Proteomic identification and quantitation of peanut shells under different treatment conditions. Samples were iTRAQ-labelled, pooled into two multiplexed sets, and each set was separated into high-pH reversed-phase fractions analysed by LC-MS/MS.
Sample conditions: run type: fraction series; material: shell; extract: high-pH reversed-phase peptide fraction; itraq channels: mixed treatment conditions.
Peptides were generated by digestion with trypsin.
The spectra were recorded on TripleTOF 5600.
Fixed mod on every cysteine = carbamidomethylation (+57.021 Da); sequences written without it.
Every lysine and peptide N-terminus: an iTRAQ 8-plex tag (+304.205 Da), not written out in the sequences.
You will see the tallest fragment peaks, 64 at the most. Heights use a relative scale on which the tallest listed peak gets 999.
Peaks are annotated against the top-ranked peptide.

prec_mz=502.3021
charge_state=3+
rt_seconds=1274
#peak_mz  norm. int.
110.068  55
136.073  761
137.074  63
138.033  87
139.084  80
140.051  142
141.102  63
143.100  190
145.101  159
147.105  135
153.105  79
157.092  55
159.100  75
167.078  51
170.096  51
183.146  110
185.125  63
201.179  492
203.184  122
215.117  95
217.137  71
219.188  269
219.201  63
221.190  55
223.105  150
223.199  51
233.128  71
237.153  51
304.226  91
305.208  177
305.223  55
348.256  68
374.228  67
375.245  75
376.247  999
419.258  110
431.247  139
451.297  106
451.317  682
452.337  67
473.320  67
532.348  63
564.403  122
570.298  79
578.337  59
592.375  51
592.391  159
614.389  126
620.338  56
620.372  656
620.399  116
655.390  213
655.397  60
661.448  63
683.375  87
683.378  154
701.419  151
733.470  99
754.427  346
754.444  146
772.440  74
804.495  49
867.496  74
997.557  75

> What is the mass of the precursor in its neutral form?
The calculation (m/z − 1.00728) × 3 returns 1503.884 Da.

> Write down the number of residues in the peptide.
8 residues.

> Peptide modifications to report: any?
None.

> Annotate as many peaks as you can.
136.073 imm(Y)
348.256 a(1)
376.247 b(1)
451.317 y(1)
592.375 a(3)
614.389 y(2)
620.372 b(3)
701.419 y(3)
754.444 y(4)-18
772.440 y(4)
804.495 b(5)

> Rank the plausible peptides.
  APFIASYK (0.99)